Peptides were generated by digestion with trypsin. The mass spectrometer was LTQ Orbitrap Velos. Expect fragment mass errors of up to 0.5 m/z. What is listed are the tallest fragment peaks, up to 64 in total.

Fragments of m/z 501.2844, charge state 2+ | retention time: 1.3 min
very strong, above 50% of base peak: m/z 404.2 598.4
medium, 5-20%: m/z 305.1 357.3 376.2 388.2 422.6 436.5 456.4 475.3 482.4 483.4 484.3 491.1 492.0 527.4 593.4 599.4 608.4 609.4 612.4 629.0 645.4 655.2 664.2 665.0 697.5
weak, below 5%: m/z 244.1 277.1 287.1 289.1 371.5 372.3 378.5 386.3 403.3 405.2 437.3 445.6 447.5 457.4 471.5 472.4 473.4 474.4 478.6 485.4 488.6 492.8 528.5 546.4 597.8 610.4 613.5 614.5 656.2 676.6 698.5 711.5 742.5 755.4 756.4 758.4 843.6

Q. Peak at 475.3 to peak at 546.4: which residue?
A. Between the peaks lies a gap of 71.1, matching alanine (A), for which the residue mass is 71.0.

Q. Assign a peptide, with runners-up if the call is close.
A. (ac)-DFVAAVLPK
Match confidence: 0.85
Runners-up: none found

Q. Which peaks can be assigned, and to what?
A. 244.1 -> y2 | 277.1 -> a2 | 287.1 -> b2-H2O | 305.1 -> b2 | 357.3 -> y3 | 376.2 -> a3 | 386.3 -> b3-H2O | 404.2 -> b3 | 405.2 -> b3 M+1 | 456.4 -> y4 | 475.3 -> b4 | 492.0 -> precursor-H2O²⁺ | 527.4 -> y5 | 528.5 -> y5 M+1 | 546.4 -> b5 | 598.4 -> y6 | 599.4 -> y6 M+1 | 645.4 -> b6 | 697.5 -> y7 | 698.5 -> y7 M+1 | 758.4 -> b7

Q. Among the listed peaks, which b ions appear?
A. b2, b3, b4, b5, b6 and b7.

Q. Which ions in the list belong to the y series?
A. y2, y3, y4, y5, y6 and y7.

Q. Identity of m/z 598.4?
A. mz=598.4; ion=y6; description=the last 6 residues (AAVLPK), charge 1+

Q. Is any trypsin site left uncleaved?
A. None.